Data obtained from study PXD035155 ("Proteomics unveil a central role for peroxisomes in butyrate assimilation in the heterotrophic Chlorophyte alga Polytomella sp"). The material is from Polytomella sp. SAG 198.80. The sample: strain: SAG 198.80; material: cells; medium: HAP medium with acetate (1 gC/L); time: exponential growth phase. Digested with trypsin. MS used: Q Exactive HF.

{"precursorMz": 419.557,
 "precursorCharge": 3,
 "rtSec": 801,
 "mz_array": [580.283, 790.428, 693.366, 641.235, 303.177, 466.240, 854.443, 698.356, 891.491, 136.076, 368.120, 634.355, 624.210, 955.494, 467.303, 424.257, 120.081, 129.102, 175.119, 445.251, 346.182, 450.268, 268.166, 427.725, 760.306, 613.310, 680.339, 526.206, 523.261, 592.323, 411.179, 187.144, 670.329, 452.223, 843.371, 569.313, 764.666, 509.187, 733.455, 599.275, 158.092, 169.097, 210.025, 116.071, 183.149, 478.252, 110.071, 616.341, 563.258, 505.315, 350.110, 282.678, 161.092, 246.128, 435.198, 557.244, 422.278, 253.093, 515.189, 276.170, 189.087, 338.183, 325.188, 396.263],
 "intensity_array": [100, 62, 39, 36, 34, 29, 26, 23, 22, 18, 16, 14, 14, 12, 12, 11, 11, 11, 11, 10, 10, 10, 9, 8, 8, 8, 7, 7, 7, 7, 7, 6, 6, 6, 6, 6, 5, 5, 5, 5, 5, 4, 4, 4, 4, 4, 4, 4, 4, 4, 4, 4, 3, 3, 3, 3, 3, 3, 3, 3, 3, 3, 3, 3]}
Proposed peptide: STITGVEM(ox)FKK
Estimated probability: 99%
Other contenders: nothing close
Formula: C55H93N13O18S
Intensity explained: 22%
Cleavages seen: 6 of 10
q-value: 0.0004
Observed mass: 1255.649 Da
Order taken from the database: S1-T2, G5-V6, F9-K11
What each peak is:
- immonium F, 120.081
- y1-H2O, 129.102
- a2, 161.092
- b2, 189.087
- y3, 422.278
- y7++, 427.725
- y8++, 478.252
- y4-CH4SO, 505.315
- y4, 569.313
- y5-CH4SO, 634.355
- y5-H2O, 680.339
- y5, 698.356
- y7, 854.443
- y8-CH4SO, 891.491
- y8, 955.494